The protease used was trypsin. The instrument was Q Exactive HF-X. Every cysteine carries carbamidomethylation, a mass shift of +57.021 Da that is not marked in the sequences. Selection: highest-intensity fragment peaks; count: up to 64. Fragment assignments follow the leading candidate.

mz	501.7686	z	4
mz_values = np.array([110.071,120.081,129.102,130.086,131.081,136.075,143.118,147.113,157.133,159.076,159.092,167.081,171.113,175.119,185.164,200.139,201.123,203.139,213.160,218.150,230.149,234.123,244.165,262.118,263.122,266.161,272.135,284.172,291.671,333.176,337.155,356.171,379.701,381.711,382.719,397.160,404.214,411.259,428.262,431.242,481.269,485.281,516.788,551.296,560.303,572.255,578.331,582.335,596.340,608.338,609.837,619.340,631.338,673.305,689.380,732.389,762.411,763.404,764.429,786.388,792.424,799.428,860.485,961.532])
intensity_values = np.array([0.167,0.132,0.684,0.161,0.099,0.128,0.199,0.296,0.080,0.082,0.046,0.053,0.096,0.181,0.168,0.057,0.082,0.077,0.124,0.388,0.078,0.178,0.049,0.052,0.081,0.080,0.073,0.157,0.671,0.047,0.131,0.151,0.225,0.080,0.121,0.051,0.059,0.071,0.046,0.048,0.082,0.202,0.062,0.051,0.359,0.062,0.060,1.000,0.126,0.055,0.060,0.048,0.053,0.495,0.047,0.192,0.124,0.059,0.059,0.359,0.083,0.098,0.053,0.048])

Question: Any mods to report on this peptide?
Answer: No modifications to list.

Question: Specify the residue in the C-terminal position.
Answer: Lysine (K)

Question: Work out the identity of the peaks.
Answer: 147.113 y1 +K, 218.150 y2 +A, 333.176 y3 +D, 404.214 y4 +A, 631.338 y6 +QV, 732.389 y7 +T, 860.485 y8 +K, 961.532 y9 +T, 481.269 y9++, 516.788 y10++ +A, 560.303 y11++ +S, 609.837 y12++ +V, 673.305 b5, 337.155 b5++, 786.388 b6 +L, 129.102 y1-H2O, 130.086 y1-NH3, 200.139 y2-H2O, 201.123 y2-NH3, 551.296 y11-H2O++, 572.255 internal WRND, 159.092 imm. W

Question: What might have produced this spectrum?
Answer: TWRNDLVSATKTQVADAK (near certain)

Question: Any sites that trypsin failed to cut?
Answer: Missed sites: 2, after R3 and K11.

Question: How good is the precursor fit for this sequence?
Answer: Theoretical m/z = 501.7682, thus error = +0.8 ppm.

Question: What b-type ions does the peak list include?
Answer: b5 and b6.